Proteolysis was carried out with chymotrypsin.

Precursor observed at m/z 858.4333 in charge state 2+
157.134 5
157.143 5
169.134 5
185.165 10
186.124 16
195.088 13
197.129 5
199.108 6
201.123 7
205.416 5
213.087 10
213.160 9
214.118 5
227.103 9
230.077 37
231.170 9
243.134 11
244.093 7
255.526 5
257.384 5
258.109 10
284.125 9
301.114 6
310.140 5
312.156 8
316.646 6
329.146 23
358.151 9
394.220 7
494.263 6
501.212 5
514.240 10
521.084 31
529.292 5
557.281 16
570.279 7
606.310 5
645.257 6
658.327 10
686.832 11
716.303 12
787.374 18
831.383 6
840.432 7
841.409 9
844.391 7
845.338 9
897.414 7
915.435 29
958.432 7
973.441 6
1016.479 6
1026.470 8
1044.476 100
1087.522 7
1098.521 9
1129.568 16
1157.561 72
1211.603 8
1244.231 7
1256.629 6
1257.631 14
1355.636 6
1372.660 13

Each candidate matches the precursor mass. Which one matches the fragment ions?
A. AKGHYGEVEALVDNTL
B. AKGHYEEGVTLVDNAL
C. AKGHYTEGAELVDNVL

Choice C (AKGHYTEGAELVDNVL). Ion matches (b and y): 2 for A, 2 for B and 10 for C.

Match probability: 99%
Fragment ions: 213.160 -> y2-18; 231.170 -> y2; 258.109 -> internal-EGA; 329.146 -> internal-VDN; 358.151 -> internal-GHY; 394.220 -> b4; 529.292 -> a5; 557.281 -> b5; 570.279 -> b11-18^2+; 658.327 -> b6; 787.374 -> b7; 844.391 -> b8; 897.414 -> b9-18; 915.435 -> b9; 1016.479 -> a10; 1026.470 -> b10-18; 1044.476 -> b10; 1129.568 -> a11; 1157.561 -> b11; 1256.629 -> b12